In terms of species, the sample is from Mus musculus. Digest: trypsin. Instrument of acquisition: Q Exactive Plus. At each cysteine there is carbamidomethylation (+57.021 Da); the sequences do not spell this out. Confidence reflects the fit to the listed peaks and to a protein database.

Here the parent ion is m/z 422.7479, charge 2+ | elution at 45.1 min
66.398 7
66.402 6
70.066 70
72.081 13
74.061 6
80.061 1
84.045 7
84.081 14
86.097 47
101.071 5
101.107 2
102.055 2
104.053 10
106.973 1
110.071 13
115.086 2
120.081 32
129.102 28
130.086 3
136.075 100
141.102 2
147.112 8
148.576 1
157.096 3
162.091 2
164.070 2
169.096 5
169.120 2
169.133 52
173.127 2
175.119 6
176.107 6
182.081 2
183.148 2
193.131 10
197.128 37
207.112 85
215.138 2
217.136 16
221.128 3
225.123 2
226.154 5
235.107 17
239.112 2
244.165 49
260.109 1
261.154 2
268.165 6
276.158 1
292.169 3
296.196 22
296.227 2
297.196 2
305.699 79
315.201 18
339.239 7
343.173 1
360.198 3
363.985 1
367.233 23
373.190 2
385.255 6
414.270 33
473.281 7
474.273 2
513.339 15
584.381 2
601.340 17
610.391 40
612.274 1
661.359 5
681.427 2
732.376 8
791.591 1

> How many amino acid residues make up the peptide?
8 residues long.

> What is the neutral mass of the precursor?
843.481 Da, i.e. (m/z − 1.00728) × 2.

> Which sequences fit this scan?
YAPVVAPK (confidence 0.90)

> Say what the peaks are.
147.11	y1
244.17	y2
315.20	y3
414.27	y4
513.34	y5
610.39	y6
305.70	y6 2+
681.43	y7
235.11	b2
129.10	y1-H2O
130.09	y1-NH3
226.15	y2-H2O
207.11	a2
141.10	int AP-CO
169.10	int AP
169.13	int PV-CO
197.13	int PV
268.17	int APV
296.20	int PVV
367.23	int APVV
70.07	imm(P)
72.08	imm(V)
84.08	imm(K-NH3)
101.11	imm(K)
136.08	imm(Y)

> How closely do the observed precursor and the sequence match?
Since the calculated m/z is 422.7500, the error works out to -5.0 ppm.

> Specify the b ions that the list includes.
b2.